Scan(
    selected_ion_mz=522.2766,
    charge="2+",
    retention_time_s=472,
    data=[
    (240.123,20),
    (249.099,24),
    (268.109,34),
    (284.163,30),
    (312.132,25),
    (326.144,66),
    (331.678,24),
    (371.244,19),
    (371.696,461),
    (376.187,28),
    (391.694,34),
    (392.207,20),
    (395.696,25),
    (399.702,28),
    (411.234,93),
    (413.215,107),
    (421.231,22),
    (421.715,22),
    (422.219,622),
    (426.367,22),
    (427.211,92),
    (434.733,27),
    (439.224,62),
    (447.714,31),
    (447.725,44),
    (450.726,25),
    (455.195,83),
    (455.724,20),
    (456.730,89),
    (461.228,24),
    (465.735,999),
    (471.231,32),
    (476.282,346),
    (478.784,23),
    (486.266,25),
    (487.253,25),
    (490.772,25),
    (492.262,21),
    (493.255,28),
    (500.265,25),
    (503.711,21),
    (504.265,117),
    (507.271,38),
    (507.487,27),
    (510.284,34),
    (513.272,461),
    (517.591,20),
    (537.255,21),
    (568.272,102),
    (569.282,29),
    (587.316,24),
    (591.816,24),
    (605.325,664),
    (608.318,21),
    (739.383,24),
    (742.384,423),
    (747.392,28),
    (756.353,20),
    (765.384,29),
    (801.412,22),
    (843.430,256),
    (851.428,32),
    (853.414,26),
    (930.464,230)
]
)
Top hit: ISTHESTIR
Probability correct: 0.99
Other contenders: none
Molecular formula: C43H74N14O16 | Monoisotopic mass: 1042.5407 Da | Precursor error: -2.0 ppm | Bonds covered: 6 of 8 | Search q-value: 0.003 | Protein: Fibrinogen gamma-B chain (FGG, P12799) | Precursor neutral mass: 1042.539 Da | Termini: one end was not made by the enzyme | Order taken from the database: S6-T7, I8-R9
Peaks accounted for:
284.163 b3-H2O
326.144 STH internal
371.244 y3-H2O
371.696 y6²⁺
413.215 y7-H2O²⁺
422.219 y7²⁺
456.730 y8-H2O²⁺
465.735 y8²⁺
476.282 y4
513.272 p-H2O²⁺
568.272 b5
587.316 y5-H2O
605.325 y5
742.384 y6
756.353 b7
843.430 y7
851.428 b8-H2O
930.464 y8

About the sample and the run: The sample was obtained from Bos taurus. Digested with trypsin. The peptides were measured on timsTOF Pro.